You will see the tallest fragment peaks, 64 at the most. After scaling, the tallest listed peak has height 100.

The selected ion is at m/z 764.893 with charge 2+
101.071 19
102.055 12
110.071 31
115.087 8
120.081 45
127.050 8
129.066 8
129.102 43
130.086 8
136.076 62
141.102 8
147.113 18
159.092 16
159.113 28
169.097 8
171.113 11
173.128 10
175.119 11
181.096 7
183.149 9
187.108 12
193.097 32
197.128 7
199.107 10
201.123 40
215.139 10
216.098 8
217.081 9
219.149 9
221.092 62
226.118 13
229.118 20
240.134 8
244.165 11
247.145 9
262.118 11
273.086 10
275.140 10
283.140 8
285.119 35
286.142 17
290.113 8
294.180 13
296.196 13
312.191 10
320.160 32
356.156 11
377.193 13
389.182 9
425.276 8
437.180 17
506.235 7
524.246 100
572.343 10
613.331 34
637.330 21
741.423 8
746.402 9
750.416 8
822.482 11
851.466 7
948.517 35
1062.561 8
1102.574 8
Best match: GYVFNPTLLPAAHE (almost certain)
Theoretical neutral mass: 1527.7722 Da
Share of listed intensity explained: 58%
Bonds covered: 10 of 13
Source protein: Smr domain-containing protein (Dmel\CG7139, Q9XZ11)
Residues: 151-164
Organism: Drosophila melanogaster
Neutral mass: 1527.771 Da
Termini: one end was not made by the enzyme
Fragment matches: imm(E) (102.055); imm(H) (110.071); imm(F) (120.081); imm(Y) (136.076); int PA-CO (141.102); int PA (169.097); int PT-CO (171.113); int PT-H2O (181.096); a(2) (193.097); int TL-H2O (197.128); int PT (199.107); int TL (215.139); int VF-CO (219.149); b(2) (221.092); int PAA (240.134); int VF (247.145); int FN (262.118); y(2) (285.119); int PTL-H2O (294.180); int PTL (312.191); b(3) (320.160); y(3) (356.156); int PAAH (377.193); int PTLL (425.276); y(5)-H2O (506.235); y(5) (524.246); y(6) (637.330); y(7) (750.416); y(8) (851.466); y(9) (948.517); y(10) (1062.561)

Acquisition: The sample was prepared from Drosophila melanogaster. Proteolysis: trypsin. Setup: Q Exactive, HCD.